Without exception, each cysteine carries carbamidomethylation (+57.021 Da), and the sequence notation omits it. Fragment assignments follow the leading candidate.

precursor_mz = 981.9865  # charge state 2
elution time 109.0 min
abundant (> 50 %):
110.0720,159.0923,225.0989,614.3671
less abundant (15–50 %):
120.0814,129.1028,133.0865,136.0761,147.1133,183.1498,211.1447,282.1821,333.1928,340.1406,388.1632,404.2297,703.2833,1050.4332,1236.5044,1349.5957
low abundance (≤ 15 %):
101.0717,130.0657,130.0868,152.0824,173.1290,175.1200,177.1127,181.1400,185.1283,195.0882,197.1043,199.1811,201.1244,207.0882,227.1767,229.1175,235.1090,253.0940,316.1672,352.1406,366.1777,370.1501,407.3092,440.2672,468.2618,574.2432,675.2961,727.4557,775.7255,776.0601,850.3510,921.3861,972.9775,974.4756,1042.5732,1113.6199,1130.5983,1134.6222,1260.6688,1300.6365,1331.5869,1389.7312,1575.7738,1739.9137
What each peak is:
* 614.3671 = y_5
* 110.0720 = imm H
* 225.0989 = b_2
* 159.0923 = imm W
* 333.1928 = y_2
* 282.1821 = int PLA
* 120.0814 = imm F
* 1349.5957 = b_10
* 404.2297 = y_3
* 1236.5044 = b_9
* 211.1447 = int IP
* 1050.4332 = b_8
* 136.0761 = imm Y
* 147.1133 = y_1
* 388.1632 = b_3
* 703.2833 = b_5
* 129.1028 = y_1-H2O
* 183.1498 = int IP-CO
* 130.0868 = y_1-NH3
* 468.2618 = int PLAW
* 316.1672 = y_2-NH3
* 574.2432 = b_4
* 850.3510 = b_6
* 972.9775 = parent-H2O(2+)
* 921.3861 = b_7
* 185.1283 = int LA
* 1331.5869 = b_10-H2O
* 727.4557 = y_6
* 1260.6688 = y_10
* 197.1043 = a_2
* 1113.6199 = y_9
* 1389.7312 = y_11
* 370.1501 = b_3-H2O
* 1042.5732 = y_8
* 207.0882 = b_2-H2O
* 675.2961 = b_10(2+)
Putative peptide: HSYWEFAEWIPLAWK, firm, 99%
Modified residues: none; Bonds covered: 12 of 14; Taxon: Homo sapiens

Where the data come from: The origin of the sample is Homo sapiens. Proteolysis was carried out with trypsin. Precursor fragmentation: HCD.